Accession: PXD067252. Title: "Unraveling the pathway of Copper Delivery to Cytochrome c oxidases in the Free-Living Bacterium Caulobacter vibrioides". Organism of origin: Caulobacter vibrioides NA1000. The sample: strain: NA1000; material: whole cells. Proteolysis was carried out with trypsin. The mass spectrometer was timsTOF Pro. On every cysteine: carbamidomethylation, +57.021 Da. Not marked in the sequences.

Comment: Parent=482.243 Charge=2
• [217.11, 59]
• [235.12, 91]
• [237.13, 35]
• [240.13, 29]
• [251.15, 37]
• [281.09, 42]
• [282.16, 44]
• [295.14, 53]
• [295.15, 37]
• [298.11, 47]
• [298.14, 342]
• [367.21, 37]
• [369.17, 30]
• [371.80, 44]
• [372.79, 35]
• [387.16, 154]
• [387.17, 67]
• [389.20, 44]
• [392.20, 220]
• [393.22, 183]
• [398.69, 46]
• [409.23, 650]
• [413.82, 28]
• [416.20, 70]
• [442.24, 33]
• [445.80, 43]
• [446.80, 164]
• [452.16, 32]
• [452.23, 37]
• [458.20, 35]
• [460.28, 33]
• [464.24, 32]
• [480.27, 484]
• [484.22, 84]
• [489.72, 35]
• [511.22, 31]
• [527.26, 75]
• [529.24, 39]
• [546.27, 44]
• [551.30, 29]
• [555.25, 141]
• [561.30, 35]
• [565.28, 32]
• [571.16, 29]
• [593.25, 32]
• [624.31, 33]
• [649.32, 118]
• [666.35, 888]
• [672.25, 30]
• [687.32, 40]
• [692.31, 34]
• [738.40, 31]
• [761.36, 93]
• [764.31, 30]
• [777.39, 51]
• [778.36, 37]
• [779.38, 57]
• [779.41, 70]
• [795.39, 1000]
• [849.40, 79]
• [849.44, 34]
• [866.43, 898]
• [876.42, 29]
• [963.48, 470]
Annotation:
  409.23 y3 +PHR
  480.27 y4 +A
  666.35 y5 +W
  795.39 y6 +E
  866.43 y7 +A
  298.14 b3 +PAE
  484.22 b4 +W
  555.25 b5 +A
  295.15 y2-NH3
  392.20 y3-NH3
  649.32 y5-NH3
  777.39 y6-H2O
  778.36 y6-NH3
  389.20 y6-H2O²⁺
  849.40 y7-NH3
  527.26 a5
  963.48 p
  235.12 int(PH)
  458.20 int(AEWA)
Top hit: PAEWAPHR
Chance of being right: 0.99
Chemical formula: C44H62N14O11 | Monoisotopic mass: 962.4722 Da | Matched intensity: 72% | Bonds covered: 5 of 7 | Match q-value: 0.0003 | Source protein: Porphyromonas-type peptidyl-arginine deiminase (CCNA_00211, A0A0H3C5E1) | Residues: 6-13 | Neutral mass: 962.471 Da | Specificity: one end was not made by the enzyme | Stretches of unproven order: P6-R8